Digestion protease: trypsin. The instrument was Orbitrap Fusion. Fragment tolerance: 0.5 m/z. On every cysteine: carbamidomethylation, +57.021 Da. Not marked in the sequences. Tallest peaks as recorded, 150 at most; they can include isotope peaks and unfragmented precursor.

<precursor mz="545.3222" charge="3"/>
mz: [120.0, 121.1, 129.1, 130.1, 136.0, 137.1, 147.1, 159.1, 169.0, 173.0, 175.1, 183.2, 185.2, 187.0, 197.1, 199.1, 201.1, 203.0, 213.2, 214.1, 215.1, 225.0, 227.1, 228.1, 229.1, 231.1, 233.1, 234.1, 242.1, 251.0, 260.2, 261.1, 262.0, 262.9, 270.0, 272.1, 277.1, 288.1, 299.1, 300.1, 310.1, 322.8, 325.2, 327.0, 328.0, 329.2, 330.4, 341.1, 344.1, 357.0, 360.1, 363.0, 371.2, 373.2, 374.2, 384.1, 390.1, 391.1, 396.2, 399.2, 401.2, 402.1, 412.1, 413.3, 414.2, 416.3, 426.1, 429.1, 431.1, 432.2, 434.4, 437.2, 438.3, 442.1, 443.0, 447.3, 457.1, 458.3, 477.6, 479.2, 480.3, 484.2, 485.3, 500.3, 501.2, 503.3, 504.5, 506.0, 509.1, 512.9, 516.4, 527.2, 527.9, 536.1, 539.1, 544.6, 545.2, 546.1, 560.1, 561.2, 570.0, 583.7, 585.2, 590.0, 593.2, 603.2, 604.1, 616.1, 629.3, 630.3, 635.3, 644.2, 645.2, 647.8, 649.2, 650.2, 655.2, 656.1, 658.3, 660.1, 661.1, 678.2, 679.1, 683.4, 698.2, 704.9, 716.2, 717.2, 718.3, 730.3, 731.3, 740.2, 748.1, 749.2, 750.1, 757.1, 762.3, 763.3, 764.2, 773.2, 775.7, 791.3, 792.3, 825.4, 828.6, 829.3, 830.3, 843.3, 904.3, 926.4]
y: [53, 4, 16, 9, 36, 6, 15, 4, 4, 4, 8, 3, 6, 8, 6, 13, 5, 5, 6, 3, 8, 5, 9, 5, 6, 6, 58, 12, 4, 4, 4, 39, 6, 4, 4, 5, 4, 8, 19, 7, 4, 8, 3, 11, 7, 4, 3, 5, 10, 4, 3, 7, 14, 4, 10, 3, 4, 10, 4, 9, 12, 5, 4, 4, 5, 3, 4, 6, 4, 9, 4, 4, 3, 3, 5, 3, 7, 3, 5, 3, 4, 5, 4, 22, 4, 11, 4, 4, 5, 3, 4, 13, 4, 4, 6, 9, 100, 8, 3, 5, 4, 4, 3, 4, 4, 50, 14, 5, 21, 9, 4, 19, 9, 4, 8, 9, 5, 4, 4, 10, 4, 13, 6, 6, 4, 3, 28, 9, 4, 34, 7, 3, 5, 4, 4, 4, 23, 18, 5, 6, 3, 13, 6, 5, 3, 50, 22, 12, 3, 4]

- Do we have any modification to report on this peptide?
  Nope.

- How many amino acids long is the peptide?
  Its length is 14 residues.

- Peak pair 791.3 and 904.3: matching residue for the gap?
  The spacing comes out at 113.0. That corresponds to leucine or isoleucine (L/I), residue mass 113.1.

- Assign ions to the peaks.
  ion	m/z
y1	175.1
y2	288.1
y3	401.2
y4	500.3
y5	629.3
y6	730.3
y7	843.3
b2	242.1
b6	678.2
b7	791.3
b8	904.3
b9 2+	503.3
b2-NH3	225.0
b7-H2O	773.2
a6	650.2
imm(Y)	136.0
y4 M+1	501.2
y5 M+1	630.3
b6 M+1	679.1
y6 M+1	731.3
b7 M+1	792.3

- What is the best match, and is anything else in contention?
  KIDYGTILTEVLLR, 99%